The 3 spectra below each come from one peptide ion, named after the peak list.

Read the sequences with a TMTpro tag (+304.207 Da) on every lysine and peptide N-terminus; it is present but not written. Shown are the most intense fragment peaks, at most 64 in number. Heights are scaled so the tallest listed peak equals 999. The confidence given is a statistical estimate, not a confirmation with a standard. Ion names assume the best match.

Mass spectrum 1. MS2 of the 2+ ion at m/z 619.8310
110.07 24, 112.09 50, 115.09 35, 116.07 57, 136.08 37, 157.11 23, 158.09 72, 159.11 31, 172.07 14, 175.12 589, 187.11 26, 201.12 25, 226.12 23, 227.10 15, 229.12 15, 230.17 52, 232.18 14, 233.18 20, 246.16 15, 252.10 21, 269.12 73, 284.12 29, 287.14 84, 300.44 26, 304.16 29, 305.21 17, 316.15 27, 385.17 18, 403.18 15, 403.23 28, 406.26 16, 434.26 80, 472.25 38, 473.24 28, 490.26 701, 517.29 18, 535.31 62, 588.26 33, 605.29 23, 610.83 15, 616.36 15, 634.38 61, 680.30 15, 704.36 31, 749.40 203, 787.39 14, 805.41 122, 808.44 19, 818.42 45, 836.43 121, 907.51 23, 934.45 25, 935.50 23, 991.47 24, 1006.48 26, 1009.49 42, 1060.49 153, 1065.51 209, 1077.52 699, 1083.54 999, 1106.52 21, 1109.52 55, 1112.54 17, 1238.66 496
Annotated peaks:
mz,ion
175.12,y1 +R
304.16,y2 +E
403.23,y3 +V
490.26,y4 +S
605.29,y5 +D
704.36,y6 +V
805.41,y7 +T
434.26,b1 +E
535.31,b2 +T
634.38,b3 +V
749.40,b4 +D
836.43,b5 +S
935.50,b6 +V
157.11,y1-H2O
158.09,y1-NH3
287.14,y2-NH3
472.25,y4-H2O
473.24,y4-NH3
588.26,y5-NH3
787.39,y7-H2O
517.29,b2-H2O
616.36,b3-H2O
818.42,b5-H2O
406.26,a1
808.44,a5
907.51,a6
610.83,parent-H2O++
1238.66,parent
159.11,int(SV-CO)
187.11,int(SV)
201.12,int(TV)
229.12,int(VE)
316.15,int(TVD)
403.18,int(TVDS)
112.09,Imm-R-NH3
305.21,intact tag
Hits:
1. ETVDSVER | 99%
PTMs: only the fixed ones | From protein: Laminin subunit beta-1 (LAMB1, P07942) | Species: Homo sapiens

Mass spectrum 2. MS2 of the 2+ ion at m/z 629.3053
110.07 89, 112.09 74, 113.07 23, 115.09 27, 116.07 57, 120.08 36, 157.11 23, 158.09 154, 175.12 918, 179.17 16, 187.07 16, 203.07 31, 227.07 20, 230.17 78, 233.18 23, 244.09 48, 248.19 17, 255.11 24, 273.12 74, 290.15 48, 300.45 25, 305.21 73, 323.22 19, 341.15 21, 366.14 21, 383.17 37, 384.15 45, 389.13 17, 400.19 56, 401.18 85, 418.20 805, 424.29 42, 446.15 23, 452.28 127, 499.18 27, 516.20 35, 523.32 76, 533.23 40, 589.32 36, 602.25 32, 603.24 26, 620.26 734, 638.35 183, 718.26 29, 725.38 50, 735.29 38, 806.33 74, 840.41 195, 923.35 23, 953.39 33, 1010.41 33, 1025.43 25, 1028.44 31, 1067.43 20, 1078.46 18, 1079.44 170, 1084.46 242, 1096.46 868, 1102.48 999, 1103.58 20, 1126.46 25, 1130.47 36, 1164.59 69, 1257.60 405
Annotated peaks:
mz,ion
175.12,y1 +R
290.15,y2 +D
418.20,y3 +Q
533.23,y4 +D
620.26,y5 +S
735.29,y6 +D
806.33,y7 +A
452.28,b1 +F
523.32,b2 +A
638.35,b3 +D
725.38,b4 +S
840.41,b5 +D
157.11,y1-H2O
158.09,y1-NH3
273.12,y2-NH3
400.19,y3-H2O
401.18,y3-NH3
516.20,y4-NH3
602.25,y5-H2O
603.24,y5-NH3
718.26,y6-NH3
424.29,a1
1257.60,parent
187.07,int(AD)
203.07,int(DS)
244.09,int(DQ)
389.13,int(ADSD)
446.15,int(DSDQ)
112.09,Imm-R-NH3
120.08,Imm-F
305.21,intact tag
Hits:
1. FADSDQDR | 99%
PTMs: only the fixed ones | From protein: Caveolin-2 (CAV2, P51636) | Species: Homo sapiens

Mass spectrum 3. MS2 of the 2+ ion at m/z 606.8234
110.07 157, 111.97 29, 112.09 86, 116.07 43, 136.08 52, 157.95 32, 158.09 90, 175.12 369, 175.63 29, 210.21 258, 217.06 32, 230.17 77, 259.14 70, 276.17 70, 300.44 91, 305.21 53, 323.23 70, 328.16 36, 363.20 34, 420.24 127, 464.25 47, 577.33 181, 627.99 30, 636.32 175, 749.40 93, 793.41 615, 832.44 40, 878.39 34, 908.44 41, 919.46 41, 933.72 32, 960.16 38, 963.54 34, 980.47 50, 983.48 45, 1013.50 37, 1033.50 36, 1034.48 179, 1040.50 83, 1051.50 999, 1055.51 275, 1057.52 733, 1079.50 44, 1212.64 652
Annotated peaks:
mz,ion
175.12,y1 +R
276.17,y2 +T
363.20,y3 +S
464.25,y4 +T
577.33,y5 +I
793.41,y7 +SE
420.24,b1 +D
636.32,b3 +SE
749.40,b4 +I
158.09,y1-NH3
259.14,y2-NH3
832.44,b5-H2O
919.46,b6-H2O
1212.64,parent
112.09,Imm-R-NH3
305.21,intact tag
Hits:
1. DSEITSTR | 99%
PTMs: only the fixed ones | From protein: Sarcolemmal membrane-associated protein (SLMAP, Q14BN4) | Species: Homo sapiens

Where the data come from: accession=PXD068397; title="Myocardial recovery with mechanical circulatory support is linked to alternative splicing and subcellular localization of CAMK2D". Organism of origin: Homo sapiens. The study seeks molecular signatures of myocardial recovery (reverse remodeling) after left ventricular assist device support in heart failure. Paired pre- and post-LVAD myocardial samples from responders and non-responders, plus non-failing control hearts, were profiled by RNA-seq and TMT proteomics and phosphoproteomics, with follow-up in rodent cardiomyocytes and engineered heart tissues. Heart tissue reduced/alkylated (TCEP, chloroacetamide), SP3 Lys-C/trypsin digestion, TiO2 then Fe-NTA phosphopeptide enrichment, TMTpro labelling, high-pH reversed-phase fractionation into 12 fractions, nanoLC C18 on Q Exactive HF-X, DDA top15 HCD. Enzymatic digestion was performed using trypsin. Data acquired on Q Exactive HF-X. The peak lists were processed by MaxQuant, which moves fragments of known charge to their 1+ m/z.